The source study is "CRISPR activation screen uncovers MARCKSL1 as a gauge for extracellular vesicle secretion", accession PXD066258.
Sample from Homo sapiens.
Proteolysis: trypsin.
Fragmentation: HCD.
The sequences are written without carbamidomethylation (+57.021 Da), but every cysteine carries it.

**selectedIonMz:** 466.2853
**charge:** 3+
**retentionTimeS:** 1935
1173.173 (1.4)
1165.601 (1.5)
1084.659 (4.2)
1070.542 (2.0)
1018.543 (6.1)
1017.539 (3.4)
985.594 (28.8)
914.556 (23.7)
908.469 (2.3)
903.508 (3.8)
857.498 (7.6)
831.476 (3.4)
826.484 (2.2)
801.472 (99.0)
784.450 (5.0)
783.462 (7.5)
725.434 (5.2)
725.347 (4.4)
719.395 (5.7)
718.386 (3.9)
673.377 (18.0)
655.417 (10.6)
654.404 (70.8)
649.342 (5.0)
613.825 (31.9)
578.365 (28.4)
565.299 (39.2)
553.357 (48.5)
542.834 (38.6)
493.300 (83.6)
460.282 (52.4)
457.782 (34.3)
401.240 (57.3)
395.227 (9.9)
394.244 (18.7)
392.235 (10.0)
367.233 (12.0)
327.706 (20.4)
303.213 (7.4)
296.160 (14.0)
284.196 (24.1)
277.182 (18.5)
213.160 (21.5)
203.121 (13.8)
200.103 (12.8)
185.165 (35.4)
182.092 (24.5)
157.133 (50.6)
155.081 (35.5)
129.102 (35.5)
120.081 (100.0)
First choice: QALVAIFTHLRK
Estimated probability: 99%
Share of listed intensity explained: 78% | Backbone bonds with an ion: 8 of 11 | Protein's organism: Homo sapiens | Residues the ladder does not order: Q1-A2, H9-L10, R11-K12
Interpreted peaks: y2 303.213, y4 553.357, y4^2+ 277.182, y5 654.404, y5^2+ 327.706, y6 801.472, y6^2+ 401.240, y7 914.556, y7^2+ 457.782, y8 985.594, y8^2+ 493.300, y9 1084.659, y9^2+ 542.834, b2 200.103, y1-18 129.102, y6-18 783.462, y6-17 784.450, y6-18^2+ 392.235, b2-18 182.092, b3-17 296.160, b4-18 394.244, b4-17 395.227, b6-18 578.365, b7-18 725.434, b8-18 826.484, parent-18^3+ 460.282, int. LV-28 185.165, int. LV 213.160, int. ALV 284.196, immonium F 120.081